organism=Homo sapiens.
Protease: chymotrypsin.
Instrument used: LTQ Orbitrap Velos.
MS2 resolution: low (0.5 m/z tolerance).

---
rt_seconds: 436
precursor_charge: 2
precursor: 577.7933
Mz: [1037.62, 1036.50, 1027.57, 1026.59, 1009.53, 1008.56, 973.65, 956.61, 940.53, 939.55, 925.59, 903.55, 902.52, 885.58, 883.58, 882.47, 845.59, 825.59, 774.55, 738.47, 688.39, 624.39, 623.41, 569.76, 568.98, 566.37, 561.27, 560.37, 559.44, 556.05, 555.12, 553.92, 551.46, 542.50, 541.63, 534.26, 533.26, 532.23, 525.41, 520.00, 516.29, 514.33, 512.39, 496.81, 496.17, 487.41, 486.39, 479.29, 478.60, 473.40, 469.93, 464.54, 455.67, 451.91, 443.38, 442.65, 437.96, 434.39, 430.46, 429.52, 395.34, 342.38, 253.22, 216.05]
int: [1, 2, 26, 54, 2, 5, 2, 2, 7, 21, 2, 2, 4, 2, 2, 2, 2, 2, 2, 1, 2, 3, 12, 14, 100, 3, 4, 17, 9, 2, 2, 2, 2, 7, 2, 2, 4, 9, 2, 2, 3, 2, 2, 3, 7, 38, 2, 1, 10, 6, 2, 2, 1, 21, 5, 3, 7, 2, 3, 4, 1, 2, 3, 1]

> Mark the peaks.
253.22 = y2 | 623.41 = y5 | 882.47 = y8 | 939.55 = y9 | 1026.59 = y10 | 532.23 = b6 | 688.39 = b7 | 902.52 = b9 | 451.91 = b9++ | 973.65 = b10 | 487.41 = b10++ | 1008.56 = y10-H2O | 885.58 = b9-NH3 | 568.98 = prec-H2O++ | 624.39 = y5 isotope | 883.58 = y8 isotope | 903.55 = b9 isotope | 940.53 = y9 isotope | 1027.57 = y10 isotope

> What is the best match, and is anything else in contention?
KSGGSDRTIAY
Conf.: almost certain